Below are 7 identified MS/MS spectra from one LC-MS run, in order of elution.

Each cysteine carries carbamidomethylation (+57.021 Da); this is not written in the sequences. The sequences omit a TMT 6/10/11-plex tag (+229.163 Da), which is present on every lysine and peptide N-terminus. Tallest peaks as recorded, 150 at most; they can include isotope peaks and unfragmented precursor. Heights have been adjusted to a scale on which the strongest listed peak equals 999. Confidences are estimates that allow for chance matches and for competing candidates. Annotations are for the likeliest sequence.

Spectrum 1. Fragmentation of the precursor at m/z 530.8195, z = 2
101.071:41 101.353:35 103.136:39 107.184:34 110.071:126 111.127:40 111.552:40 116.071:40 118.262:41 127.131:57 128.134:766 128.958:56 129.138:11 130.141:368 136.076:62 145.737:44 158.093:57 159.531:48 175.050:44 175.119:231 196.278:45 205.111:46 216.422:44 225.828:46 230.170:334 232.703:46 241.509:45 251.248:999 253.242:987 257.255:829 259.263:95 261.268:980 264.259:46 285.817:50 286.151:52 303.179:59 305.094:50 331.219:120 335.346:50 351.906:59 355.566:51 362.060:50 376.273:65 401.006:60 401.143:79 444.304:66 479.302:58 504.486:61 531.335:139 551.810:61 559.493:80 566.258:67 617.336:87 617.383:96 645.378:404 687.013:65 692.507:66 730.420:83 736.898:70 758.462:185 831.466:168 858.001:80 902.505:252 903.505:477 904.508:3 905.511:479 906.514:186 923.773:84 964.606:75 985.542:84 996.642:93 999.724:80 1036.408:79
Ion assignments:
y1 +R	175.119
y2 +Q	303.179
y5 +SNL	617.336
y6 +I	730.420
b1 +T	331.219
b2 +I	444.304
b4 +SN	645.378
b5 +L	758.462
y1-NH3	158.093
y2-NH3	286.151
a4	617.383
immonium Q	101.071
tag ion	230.170
tag reporter	127.131
tag reporter	128.134
tag reporter	129.138
tag reporter	130.141
Top candidate: TISNLQR
Posterior probability: 0.90

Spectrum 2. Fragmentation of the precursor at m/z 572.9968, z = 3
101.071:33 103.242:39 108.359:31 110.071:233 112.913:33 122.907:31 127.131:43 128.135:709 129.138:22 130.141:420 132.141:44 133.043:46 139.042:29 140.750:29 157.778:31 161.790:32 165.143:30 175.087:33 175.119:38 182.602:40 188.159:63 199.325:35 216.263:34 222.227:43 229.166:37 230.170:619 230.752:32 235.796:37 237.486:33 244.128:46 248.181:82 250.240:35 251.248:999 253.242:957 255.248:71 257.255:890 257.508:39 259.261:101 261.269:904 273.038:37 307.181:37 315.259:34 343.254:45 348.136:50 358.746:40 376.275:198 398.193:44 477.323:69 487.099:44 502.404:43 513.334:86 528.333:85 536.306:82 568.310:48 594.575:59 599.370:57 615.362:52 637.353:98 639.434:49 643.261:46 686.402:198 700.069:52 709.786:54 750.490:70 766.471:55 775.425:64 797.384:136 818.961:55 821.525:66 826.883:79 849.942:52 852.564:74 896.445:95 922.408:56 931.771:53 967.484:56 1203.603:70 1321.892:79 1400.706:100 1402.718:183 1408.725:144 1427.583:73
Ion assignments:
y1 +K	376.275
y2 +T	477.323
y3 +C	637.353
y4 +C	797.384
y5 +V	896.445
y6 +A	967.484
b2 +KY	750.490
b3 +A	821.525
immonium C(cam)	133.043
tag ion	230.170
tag reporter	127.131
tag reporter	128.135
tag reporter	129.138
tag reporter	130.141
Top candidate: KYAVCCTK
Posterior probability: 0.90

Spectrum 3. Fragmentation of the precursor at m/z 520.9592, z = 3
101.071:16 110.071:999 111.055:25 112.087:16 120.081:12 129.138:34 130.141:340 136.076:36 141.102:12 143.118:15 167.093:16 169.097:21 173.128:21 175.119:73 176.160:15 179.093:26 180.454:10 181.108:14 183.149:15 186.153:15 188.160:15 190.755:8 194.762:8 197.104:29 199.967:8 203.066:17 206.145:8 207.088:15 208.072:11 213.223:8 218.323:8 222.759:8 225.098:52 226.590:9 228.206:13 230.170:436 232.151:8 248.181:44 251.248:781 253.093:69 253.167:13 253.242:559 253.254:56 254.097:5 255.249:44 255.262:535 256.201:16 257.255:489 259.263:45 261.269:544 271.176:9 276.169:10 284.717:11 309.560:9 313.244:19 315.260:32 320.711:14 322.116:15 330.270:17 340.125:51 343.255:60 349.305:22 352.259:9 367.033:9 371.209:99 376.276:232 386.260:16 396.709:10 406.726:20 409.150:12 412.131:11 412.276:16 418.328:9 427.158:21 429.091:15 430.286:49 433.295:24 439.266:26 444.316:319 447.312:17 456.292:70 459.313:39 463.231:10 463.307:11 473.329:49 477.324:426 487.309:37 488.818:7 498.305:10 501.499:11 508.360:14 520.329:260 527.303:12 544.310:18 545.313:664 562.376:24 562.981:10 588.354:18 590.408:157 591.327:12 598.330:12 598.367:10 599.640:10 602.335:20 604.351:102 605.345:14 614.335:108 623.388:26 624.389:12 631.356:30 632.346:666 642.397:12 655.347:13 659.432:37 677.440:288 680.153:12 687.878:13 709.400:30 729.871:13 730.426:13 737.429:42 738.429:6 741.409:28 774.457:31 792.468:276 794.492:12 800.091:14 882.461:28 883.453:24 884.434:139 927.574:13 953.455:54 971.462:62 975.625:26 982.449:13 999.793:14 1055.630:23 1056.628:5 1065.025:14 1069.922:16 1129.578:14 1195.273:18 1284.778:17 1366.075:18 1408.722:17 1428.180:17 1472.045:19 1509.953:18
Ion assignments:
y1 +K	376.276
y2 +T	477.324
y3 +L	590.408
y4 +S	677.440
y5 +D	792.468
b1 +L	343.255
b2 +S	430.286
b3 +D	545.313
b4 +S	632.346
b6 +HD	884.434
b7 +S	971.462
y2-H2O	459.313
y4-H2O	659.432
y5-H2O	774.457
b2-H2O	412.276
b3-H2O	527.303
b4-H2O	614.335
b7-H2O	953.455
a1	315.260
a4	604.351
int(SH-CO)	197.104
int(SD)	203.066
int(SH-H2O)	207.088
int(SH)	225.098
int(HD)	253.093
int(DSH-H2O)	322.116
int(DSH)	340.125
int(SDSH)	427.158
immonium H	110.071
tag ion	230.170
tag reporter	129.138
tag reporter	130.141
Top candidate: LSDSHDSLTK
Posterior probability: 0.99

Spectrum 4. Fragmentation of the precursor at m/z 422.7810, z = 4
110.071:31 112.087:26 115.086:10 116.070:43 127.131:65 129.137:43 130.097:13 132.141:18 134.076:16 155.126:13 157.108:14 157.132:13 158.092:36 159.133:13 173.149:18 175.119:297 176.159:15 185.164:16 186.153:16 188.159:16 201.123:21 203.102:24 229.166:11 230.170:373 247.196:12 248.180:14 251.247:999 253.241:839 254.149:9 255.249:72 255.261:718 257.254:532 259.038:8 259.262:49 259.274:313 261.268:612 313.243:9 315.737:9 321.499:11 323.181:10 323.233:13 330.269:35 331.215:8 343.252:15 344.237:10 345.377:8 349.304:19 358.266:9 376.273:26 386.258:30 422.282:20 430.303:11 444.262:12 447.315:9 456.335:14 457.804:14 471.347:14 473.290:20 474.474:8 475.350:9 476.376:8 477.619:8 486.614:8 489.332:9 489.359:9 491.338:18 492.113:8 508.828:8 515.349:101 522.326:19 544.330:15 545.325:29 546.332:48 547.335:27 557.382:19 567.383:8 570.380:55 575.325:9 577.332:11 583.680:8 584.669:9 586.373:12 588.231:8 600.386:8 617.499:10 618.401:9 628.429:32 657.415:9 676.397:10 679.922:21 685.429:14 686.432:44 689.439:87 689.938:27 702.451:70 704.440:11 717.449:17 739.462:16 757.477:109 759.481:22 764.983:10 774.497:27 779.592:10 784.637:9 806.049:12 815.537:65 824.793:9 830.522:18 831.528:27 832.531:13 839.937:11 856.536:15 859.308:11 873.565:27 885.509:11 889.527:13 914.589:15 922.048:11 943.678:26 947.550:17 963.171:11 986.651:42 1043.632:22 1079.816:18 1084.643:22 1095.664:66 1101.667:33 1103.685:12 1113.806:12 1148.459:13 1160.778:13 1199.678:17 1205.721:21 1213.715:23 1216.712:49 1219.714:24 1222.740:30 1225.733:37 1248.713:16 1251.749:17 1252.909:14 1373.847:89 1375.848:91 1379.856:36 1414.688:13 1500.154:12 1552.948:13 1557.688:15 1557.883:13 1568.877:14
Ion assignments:
y1 +R	175.119
y3++ +LK	323.233
y4 +E	774.497
y5 +V	873.565
y6 +I	986.651
y7 +D	1101.667
b2 +KD	702.451
b3 +I	815.537
b4 +V	914.589
b4++	457.804
b5 +E	1043.632
b5++	522.326
y1-H2O	157.108
y1-NH3	158.092
y2-NH3	515.349
y3-NH3	628.429
y4-NH3	757.477
y5-NH3	856.536
y7-NH3	1084.643
b2-NH3	685.429
immonium R-NH3	112.087
tag ion	230.170
tag reporter	127.131
tag reporter	129.137
Top candidate: KDIVELKR
Posterior probability: 0.90

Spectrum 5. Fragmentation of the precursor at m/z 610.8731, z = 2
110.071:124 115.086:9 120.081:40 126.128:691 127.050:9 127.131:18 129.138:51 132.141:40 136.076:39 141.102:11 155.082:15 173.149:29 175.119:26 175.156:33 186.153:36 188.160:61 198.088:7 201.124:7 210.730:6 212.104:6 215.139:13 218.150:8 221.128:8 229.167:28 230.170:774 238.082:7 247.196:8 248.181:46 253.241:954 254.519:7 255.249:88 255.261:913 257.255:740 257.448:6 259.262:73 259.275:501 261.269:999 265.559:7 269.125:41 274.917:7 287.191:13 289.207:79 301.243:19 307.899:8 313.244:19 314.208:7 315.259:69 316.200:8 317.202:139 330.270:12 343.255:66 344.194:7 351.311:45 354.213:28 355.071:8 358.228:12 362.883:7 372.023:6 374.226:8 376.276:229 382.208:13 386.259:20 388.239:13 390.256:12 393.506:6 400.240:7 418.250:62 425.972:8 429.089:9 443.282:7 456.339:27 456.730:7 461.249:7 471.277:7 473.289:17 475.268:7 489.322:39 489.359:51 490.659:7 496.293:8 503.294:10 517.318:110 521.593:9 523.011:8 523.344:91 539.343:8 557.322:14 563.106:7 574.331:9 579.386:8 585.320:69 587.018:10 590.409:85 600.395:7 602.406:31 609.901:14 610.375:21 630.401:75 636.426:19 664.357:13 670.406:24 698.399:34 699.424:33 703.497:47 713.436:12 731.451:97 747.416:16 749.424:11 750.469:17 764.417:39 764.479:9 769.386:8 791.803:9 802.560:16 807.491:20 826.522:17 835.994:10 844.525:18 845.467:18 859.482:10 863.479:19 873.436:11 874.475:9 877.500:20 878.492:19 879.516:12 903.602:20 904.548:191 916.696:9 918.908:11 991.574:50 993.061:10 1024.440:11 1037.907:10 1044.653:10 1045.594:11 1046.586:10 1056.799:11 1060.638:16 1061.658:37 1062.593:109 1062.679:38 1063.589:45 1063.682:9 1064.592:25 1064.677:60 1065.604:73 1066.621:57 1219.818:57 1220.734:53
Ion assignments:
y1 +K	376.276
y2 +F	523.344
y3 +I	636.426
y4 +N	750.469
y5 +G	807.491
y6 +P	904.548
b1 +S	317.202
b3 +PG	471.277
b4 +N	585.320
b5 +I	698.399
b6 +F	845.467
a1	289.207
a2	386.259
a3	443.282
a4	557.322
a5	670.406
parent	1220.734
immonium F	120.081
tag ion	230.170
tag reporter	126.128
tag reporter	127.131
tag reporter	129.138
Top candidate: SPGNIFK
Posterior probability: 0.90

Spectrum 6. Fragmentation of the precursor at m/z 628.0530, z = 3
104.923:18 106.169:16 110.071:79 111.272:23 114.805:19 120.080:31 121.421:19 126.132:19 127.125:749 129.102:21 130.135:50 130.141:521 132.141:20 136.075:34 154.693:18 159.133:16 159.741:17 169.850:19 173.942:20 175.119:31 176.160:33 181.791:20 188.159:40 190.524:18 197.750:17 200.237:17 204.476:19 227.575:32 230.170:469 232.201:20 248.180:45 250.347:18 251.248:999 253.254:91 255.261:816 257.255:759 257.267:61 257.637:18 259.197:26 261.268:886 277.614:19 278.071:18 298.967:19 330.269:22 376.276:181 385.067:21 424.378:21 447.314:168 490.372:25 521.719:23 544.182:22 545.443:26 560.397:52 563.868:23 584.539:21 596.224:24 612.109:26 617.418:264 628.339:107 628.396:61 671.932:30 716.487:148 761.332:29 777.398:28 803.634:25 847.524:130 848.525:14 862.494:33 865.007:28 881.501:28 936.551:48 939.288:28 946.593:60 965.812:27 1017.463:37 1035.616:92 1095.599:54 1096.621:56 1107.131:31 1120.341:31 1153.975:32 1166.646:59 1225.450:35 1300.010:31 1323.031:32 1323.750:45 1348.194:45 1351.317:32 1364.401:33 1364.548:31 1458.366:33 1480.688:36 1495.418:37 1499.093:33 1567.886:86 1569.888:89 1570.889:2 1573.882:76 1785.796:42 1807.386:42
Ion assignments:
y1 +K	376.276
y2 +A	447.314
y3 +I	560.397
y4 +G	617.418
y5 +V	716.487
y6 +M	847.524
y7 +V	946.593
b4	936.551
b5 +V	1035.616
b6 +M	1166.646
a1	259.197
immonium Y	136.075
tag ion	230.170
tag reporter	126.132
tag reporter	127.125
tag reporter	130.135
tag reporter	130.141
y6 iso1	848.525
Top candidate: GKYEVMVGIAK
Posterior probability: 0.99

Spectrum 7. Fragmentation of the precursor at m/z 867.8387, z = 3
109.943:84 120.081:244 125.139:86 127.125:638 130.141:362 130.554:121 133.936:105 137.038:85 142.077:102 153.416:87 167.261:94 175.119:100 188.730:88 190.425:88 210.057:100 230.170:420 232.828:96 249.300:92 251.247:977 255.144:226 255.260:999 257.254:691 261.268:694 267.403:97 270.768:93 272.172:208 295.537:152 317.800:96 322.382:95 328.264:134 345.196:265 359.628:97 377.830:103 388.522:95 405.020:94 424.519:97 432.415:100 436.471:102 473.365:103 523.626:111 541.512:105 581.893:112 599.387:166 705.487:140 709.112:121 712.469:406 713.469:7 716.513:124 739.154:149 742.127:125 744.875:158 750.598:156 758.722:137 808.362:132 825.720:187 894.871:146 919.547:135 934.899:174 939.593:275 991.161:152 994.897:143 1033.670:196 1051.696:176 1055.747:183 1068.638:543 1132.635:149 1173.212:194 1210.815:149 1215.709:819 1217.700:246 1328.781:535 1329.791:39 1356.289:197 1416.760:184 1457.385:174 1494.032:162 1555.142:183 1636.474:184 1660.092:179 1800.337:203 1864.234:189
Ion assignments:
y1 +R	175.119
y2 +P	272.172
y5 +LTL	599.387
y6 +L	712.469
y8 +NI	939.593
y9 +E	1068.638
y10 +F	1215.709
y11 +L	1328.781
b1 +D	345.196
y2-NH3	255.144
immonium F	120.081
tag ion	230.170
tag reporter	127.125
tag reporter	130.141
y6 iso1	713.469
y11 iso1	1329.791
Top candidate: DNKETNLLFENILLTLPR
Posterior probability: 0.99

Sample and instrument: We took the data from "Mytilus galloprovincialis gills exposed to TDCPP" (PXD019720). The sample originates from Mytilus galloprovincialis. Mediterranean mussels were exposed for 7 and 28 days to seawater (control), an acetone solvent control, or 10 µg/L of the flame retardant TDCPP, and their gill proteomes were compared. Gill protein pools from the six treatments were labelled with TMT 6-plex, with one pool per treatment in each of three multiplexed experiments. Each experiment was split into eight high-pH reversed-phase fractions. Experimental condition: run type: fraction series; material: gills; mixed conditions: control, solvent control (acetone) and TDCPP 10 µg/L at 7 and 28 days; extract: high pH reversed-phase peptide fraction; fraction: fraction 7. The proteins underwent trypsin digestion. For these measurements the instrument was LTQ Orbitrap Elite.